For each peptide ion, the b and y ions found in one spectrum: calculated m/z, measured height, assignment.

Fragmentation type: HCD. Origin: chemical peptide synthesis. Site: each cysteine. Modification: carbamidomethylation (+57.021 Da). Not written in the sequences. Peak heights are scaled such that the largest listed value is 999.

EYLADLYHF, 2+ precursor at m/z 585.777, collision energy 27
166.086 64 y1
293.113 280 b2
303.145 336 y2
383.182 11 y6^2
406.197 55 b3
439.724 78 y7^2
466.208 173 y3
521.256 12 y8^2
579.293 193 y4
694.320 622 y5
765.357 999 y6
878.441 507 y7
1041.504 21 y8

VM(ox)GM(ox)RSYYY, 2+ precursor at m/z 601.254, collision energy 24
182.081 456 y1
247.111 275 b2
304.133 28 b3
304.138 28 b5^2
345.145 643 y2
347.654 11 b6^2
429.186 384 b7^2
451.168 17 b4
508.208 36 y3
510.717 999 b8^2
551.720 180 y8^2
595.240 14 y4
607.269 50 b5
694.301 96 b6
751.341 54 y5
857.364 951 b7
898.376 30 y6
955.398 846 y7
1020.428 489 b8
1102.433 143 y8

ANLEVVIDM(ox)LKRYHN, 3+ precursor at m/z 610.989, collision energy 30
133.061 174 y1
186.087 810 b2
270.120 88 y2
299.171 214 b3
428.214 72 b4
489.253 46 y7^2
546.766 97 y8^2
603.308 282 y9^2
652.843 759 y10^2
702.377 999 y11^2
766.898 860 y12^2
823.440 636 y13^2
880.462 60 y14^2

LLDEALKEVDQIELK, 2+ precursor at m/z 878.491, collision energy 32
147.113 492 y1
227.175 382 b2
260.197 841 y2
342.202 366 b3
389.239 325 y3
471.245 225 b4
502.324 90 y4
542.282 626 b5
551.311 96 y9^2
563.803 87 b10^2
627.832 275 b11^2
630.382 464 y5
643.372 115 y11^2
655.366 188 b6
707.893 302 y12^2
745.409 278 y6
765.406 445 y13^2
783.461 83 b7
821.949 218 y14^2
844.477 404 y7
912.504 354 b8
973.520 917 y8
1011.572 266 b9
1101.615 999 y9
1126.599 430 b10
1214.699 419 y10
1254.658 400 b11
1285.736 292 y11
1367.742 144 b12
1414.779 104 y12
1496.784 137 b13
1529.806 272 y13
1609.868 67 b14

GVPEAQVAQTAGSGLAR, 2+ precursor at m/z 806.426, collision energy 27
157.097 8 b2
175.119 15 y1
246.156 17 y2
254.150 6 b3
359.240 5 y3
383.193 9 b4
416.262 19 y4
454.230 30 b5
503.294 19 y5
560.315 73 y6
579.815 4 y12^2
582.288 38 b6
615.333 13 y13^2
631.352 68 y7
681.357 56 b7
728.381 999 y15^2
732.400 98 y8
752.394 19 b8
777.915 4 y16^2
860.458 109 y9
880.452 12 b9
931.496 307 y10
981.500 7 b10
1030.564 132 y11
1052.537 5 b11
1109.559 2 b12
1158.623 90 y12
1196.591 2 b13
1229.660 70 y13
1358.702 16 y14
1437.733 2 b16
1455.755 27 y15

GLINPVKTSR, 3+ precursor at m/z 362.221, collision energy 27
171.113 105 b2
175.119 35 y1
246.150 12 y4^2
262.151 20 y2
284.197 6 b3
295.685 22 y5^2
344.211 999 y6^2
363.199 140 y3
398.240 5 b4
401.233 441 y7^2
457.775 445 y8^2
491.294 259 y4
495.293 5 b5
514.317 11 y9^2
590.362 90 y5
687.415 551 y6
801.458 32 y7

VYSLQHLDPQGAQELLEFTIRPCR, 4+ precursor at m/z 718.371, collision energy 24
175.119 13 y1
263.139 278 b2
350.171 55 b3
432.202 7 y3
463.255 9 b4
475.255 37 y7^2
478.745 63 b8^2
521.277 44 y12^3
527.272 16 b9^2
539.777 67 y8^2
544.956 12 y13^3
591.301 83 b10^2
596.319 155 y9^2
619.812 78 b11^2
639.000 718 y16^3
652.861 223 y10^2
655.330 97 b12^2
677.342 33 y17^3
717.382 317 y11^2
719.360 999 b13^2
728.373 27 b6
760.723 82 y19^3
781.411 335 y12^2
783.881 42 b14^2
803.409 29 y20^3
816.930 69 y13^2
840.423 27 b15^2
841.104 58 y21^3
841.457 109 b7
845.441 397 y14^2
870.115 980 y22^3
909.470 32 y15^2
924.469 204 y23^3
949.504 14 y7
956.484 298 b8
957.996 163 y16^2
1015.510 48 y17^2
1053.536 8 b9
1072.052 24 y18^2
1085.544 6 b19^2
1140.581 15 y19^2
1181.595 36 b10
1238.616 14 b11
1309.654 21 b12

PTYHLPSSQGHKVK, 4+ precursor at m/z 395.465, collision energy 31
147.113 898 y1
199.108 271 b2
246.181 358 y2
250.119 633 b4^2
256.171 79 y4^2
323.182 479 y9^3
362.171 312 b3
374.276 297 y3
392.227 144 y7^2
435.743 440 y8^2
484.270 705 y9^2
499.230 999 b4
511.335 105 y4
568.357 324 y5
696.415 77 y6
783.447 259 y7

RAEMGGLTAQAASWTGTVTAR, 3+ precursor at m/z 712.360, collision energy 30
175.119 167 y1
246.156 68 y2
347.204 148 y3
357.188 40 b3
408.705 359 b8^2
444.224 155 b9^2
446.272 81 y4
488.229 57 b4
508.253 274 b10^2
543.772 679 b11^2
547.320 120 y5
579.290 81 b12^2
602.271 176 b6
604.341 934 y6
705.389 999 y7
715.356 497 b7
816.403 451 b8
887.440 422 b9
891.468 584 y8
978.500 828 y9
1015.499 305 b10
1049.537 501 y10
1086.536 141 b11
1120.575 279 y11
1157.573 203 b12
1244.605 178 b13
1248.633 87 y12

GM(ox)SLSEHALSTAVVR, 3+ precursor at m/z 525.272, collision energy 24
175.119 9 y1
205.064 166 b2
273.174 16 y5^2
274.187 10 y2
292.096 51 b3
316.690 12 y6^2
373.256 36 y3
379.661 9 b7^2
405.180 6 b4
415.179 18 b8^2
444.293 46 y4
471.721 20 b9^2
477.280 41 y9^2
515.237 9 b10^2
541.801 35 y10^2
545.341 51 y5
585.317 209 y11^2
601.280 6 b12^2
621.255 3 b6
632.373 139 y6
641.859 137 y12^2
685.375 999 y13^2
745.457 55 y7
758.314 4 b7
816.494 37 y8
829.351 12 b8
942.435 8 b9
953.553 7 y9
1029.467 4 b10

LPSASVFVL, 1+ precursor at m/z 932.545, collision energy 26
369.213 178 b4
456.245 225 b5
555.314 819 b6
702.382 891 b7
801.451 999 b8
819.461 150 y8

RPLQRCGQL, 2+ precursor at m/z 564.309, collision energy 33
132.102 99 y1
254.161 70 b2
326.206 115 b5^2
367.245 100 b3
406.221 140 b6^2
434.732 200 b7^2
486.258 153 y8^2
495.304 168 b4
498.761 353 b8^2
651.405 50 b5
761.372 75 y6
874.456 153 y7
971.509 999 y8

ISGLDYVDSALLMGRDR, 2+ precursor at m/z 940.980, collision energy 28
175.119 541 y1
201.123 30 b2
258.145 40 b3
290.146 34 y2
486.256 45 b5
503.268 37 y4
509.777 559 y9^2
698.356 999 y12^2
748.388 34 b7
755.870 47 y13^2
840.922 39 y15^2
863.415 280 b8
884.438 91 y16^2
1018.546 337 y9
1134.568 37 b11
1706.842 57 b16

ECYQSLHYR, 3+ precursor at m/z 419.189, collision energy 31
175.119 562 y1
238.124 468 y3^2
290.081 50 b2
294.666 128 y4^2
338.182 960 y2
402.212 130 y6^2
475.241 752 y3
483.743 207 y7^2
563.759 23 y8^2
588.325 278 y4
675.357 999 y5
803.416 201 y6
966.479 11 y7